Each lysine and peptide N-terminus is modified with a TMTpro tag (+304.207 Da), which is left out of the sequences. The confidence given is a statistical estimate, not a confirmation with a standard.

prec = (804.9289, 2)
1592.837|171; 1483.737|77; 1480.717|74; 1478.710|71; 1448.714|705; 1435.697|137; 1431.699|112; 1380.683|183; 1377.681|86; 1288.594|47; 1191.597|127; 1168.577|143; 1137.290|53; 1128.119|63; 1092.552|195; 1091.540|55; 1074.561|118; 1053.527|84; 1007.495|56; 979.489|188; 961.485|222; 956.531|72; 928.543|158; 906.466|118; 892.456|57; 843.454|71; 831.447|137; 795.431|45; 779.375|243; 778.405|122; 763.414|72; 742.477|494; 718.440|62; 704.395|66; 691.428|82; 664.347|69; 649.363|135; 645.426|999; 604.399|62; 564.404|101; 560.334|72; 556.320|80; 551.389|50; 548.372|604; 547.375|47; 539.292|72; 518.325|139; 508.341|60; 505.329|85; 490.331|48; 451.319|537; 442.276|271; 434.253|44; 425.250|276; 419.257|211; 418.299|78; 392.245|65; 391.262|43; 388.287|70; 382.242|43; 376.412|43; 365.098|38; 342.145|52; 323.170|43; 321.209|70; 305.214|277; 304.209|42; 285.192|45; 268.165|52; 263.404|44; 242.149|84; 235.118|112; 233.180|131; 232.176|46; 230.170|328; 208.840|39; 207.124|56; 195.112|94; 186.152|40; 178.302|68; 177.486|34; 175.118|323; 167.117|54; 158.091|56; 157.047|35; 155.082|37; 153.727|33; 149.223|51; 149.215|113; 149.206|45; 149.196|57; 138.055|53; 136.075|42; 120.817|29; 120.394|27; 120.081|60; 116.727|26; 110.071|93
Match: NVMEQFNPGLR, 99%
PTMs: only the fixed ones
Elemental formula: C64[13C]7H114N18[15N]2O20S
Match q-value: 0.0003
Species: Mus musculus
Stretches of unproven order: P8-L10
Peak identities:
120.081	immonium F
158.091	y1-NH3
175.118	y1
305.214	intact tag
391.262	a1
419.257	b1
425.250	y4-NH3
442.276	y4
490.331	a2
518.325	b2
539.292	y5-NH3
556.320	y5
649.363	b3
778.405	b4
831.447	y7
906.466	b5
1053.527	b6

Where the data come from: The sample comes from Mus musculus. The sample: strain: C57BL/6J; genotype: wild type; mixed in run: ages 6, 15, 24 and 30 months. Digested with trypsin. Instrument: Orbitrap Fusion Lumos.